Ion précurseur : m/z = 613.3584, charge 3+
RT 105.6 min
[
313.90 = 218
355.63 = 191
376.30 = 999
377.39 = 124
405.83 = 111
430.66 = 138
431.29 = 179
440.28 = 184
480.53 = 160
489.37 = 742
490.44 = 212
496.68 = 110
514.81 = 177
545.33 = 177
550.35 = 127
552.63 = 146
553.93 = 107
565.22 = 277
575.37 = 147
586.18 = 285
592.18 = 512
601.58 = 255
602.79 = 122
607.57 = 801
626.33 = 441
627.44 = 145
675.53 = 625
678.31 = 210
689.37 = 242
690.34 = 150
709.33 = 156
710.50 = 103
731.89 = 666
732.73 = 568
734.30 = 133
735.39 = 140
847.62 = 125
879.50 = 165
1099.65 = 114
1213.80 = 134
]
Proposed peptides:
#1 [TMT6plex]-GLC[Carbamidomethyl]EPIEALHIK[TMT6plex] (0.99)
PTMs: a TMT 6/10/11-plex tag on the N-terminus, carbamidomethylation on C3 and a TMT 6/10/11-plex tag on K12
Molecular formula: C77[13C]8H142N18[15N]2O22S
Calculated monoisotopic mass: 1837.0537 Da
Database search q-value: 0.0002
From protein: DmX protein 2 (PAPYR_9463, A0ABQ8UBZ1)
Position in protein: 3284-3295
Annotation:
  376.30 y1
  489.37 y2
  626.33 y3
  405.83 y5++
  575.37 y8++
  480.53 y10+++
  689.37 b4
  514.81 b7++
  1099.65 b8
  550.35 b8++
  675.53 b10++
  731.89 b11++
  313.90 y3++ or y6+++
  607.57 precursor-H2O+++
  377.39 y1 13C
  490.44 y2 13C
  627.44 y3 13C

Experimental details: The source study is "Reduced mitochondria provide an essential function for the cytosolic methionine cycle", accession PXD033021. The analysed material came from Paratrimastix pyriformis. Sample details: material: cells; tmt channels: differential centrifugation subcellular fractions (LOPIT). Proteins were proteolysed with trypsin. Fragment spectra were generated by CID and measured on Orbitrap Fusion. The fragment scans are low resolution (about ±0.5 m/z).